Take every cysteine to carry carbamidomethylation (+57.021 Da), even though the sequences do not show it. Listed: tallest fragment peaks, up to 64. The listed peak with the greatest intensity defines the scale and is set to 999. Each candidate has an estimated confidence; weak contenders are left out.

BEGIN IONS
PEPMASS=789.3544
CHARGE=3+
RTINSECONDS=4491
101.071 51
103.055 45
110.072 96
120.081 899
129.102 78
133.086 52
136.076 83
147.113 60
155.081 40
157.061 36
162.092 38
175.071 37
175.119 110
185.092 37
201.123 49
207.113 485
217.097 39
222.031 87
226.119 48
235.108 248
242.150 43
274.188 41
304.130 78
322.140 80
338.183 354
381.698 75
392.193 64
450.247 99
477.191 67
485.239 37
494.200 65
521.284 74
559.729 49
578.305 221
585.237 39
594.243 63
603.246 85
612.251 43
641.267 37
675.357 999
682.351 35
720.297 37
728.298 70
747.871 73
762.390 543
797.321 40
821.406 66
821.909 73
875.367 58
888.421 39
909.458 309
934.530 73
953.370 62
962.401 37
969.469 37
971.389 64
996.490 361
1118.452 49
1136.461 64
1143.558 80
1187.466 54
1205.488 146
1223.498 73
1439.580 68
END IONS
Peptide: SFPGHSDFSSSSFSFSPGAGAFR
Chance of being right: 99%
Mods: none
Calculated mass: 2365.0400 Da
Mass error: +0.6 ppm
Intensity explained: 80%
Bonds covered: 14 of 22
Source protein: DnaJ homolog subfamily B member 2 (DNAJB2, P25686)
Location: 143-165
Species: Homo sapiens
Annotated peaks:
ion	m/z
y7	675.357
immonium F	120.081
y8	762.390
a2	207.113
y10	996.490
y7^2	338.183
y9	909.458
b2	235.108
y6	578.305
b12-H2O	1205.488
y1	175.119
y4	450.247
immonium H	110.072
b12-H2O^2	603.246
internal FSS	322.140
y11	1143.558
internal FSS-H2O	304.130
y8^2	381.698
y5	521.284
b12	1223.498
b7	728.298
b14-H2O	1439.580
internal PGHSD	494.200
b11	1136.461
b8	875.367
b11-H2O^2	559.729
b11-H2O	1118.452
internal PGA	226.119
b12^2	612.251
internal PG	155.081
b2-H2O	217.097
b9	962.401
internal SS	175.071
internal PGHSDF	641.267
internal SP	185.092
b14-H2O^2	720.297
internal SS-H2O	157.061

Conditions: The sample analysed here came from Homo sapiens. Experimental condition: material: kidney tissue; method: LC-MS/MS, Q Exactive HF. Fragmentation by HCD.